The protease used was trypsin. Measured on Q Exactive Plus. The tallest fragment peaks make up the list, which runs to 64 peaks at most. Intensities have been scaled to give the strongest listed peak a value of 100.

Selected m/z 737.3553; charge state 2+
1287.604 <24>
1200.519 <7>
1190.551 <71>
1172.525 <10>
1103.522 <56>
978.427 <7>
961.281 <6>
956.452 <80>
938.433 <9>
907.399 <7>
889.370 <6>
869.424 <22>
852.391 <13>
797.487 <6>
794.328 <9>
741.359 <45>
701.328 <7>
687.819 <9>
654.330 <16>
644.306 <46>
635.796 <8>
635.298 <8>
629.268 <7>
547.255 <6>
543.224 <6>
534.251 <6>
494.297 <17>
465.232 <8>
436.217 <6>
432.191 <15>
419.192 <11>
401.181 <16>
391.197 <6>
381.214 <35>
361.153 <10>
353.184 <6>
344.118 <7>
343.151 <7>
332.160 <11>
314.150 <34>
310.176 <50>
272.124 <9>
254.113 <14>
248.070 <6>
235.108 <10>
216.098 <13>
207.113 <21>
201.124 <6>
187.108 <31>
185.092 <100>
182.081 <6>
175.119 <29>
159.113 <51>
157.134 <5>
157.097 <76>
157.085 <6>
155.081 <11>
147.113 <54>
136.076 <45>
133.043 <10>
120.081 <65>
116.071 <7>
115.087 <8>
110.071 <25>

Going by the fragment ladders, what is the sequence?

The precursor ion at m/z 737.3553 carries charge 2+, so its neutral mass is 1472.696 Da.

y ladder from the C-terminus, baseline water + proton = 19.018:
y1 147.113: +128.095 = K
y2 310.176: +163.063 = Y
y3 381.214: +71.038 = A
y4 494.297: +113.083 = L/I
y5 654.330: +160.033 = C(+57.02)
y6 741.359: +87.029 = S
y7 869.424: +128.065 = Q
y8 956.452: +87.028 = S
y9 1103.522: +147.070 = F
y10 1190.551: +87.029 = S
y11 1287.604: +97.053 = P
End of the y ladder to MH+: 186.10 = a gap, perhaps S + V

Together the steps give [gap 186.10]PSFSQSC(cam)LAYK, with each open stretch written as its mass. Each L may be isoleucine.

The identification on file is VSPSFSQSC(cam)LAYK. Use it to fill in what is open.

VS weighs 186.100, for the gap of 186.10.
Its calculated mass is 1472.697 Da, and the precursor gives 1472.696.

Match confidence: confident, 99%
Annotated peaks: 185.09 (SP internal), 956.45 (y8), 157.10 (SP-CO internal), 1190.55 (y10), 120.08 (imm(F)), 1103.52 (y9), 147.11 (y1), 159.11 (a2), 310.18 (y2), 644.31 (y11(2+)), 136.08 (imm(Y)), 741.36 (y6), 381.21 (y3), 314.15 (PSF-H2O internal), 187.11 (b2), 1287.60 (y11), 869.42 (y7), 207.11 (SF-CO internal), 494.30 (y4), 654.33 (y5), 432.19 (SC(cam)LA internal), 254.11 (SPS-H2O internal), 852.39 (y7-NH3), 216.10 (SQ internal), 332.16 (PSF internal), 419.19 (SPSF internal), 235.11 (SF internal), 133.04 (imm(C(cam))), 361.15 (SC(cam)L internal), 687.82 (y12(2+)), 938.43 (y8-H2O), 272.12 (SPS internal), 635.80 (y11-NH3(2+)), 635.30 (y11-H2O(2+)), 547.26 (PSFSQ internal), 353.18 (b4-H2O), 248.07 (SC(cam) internal)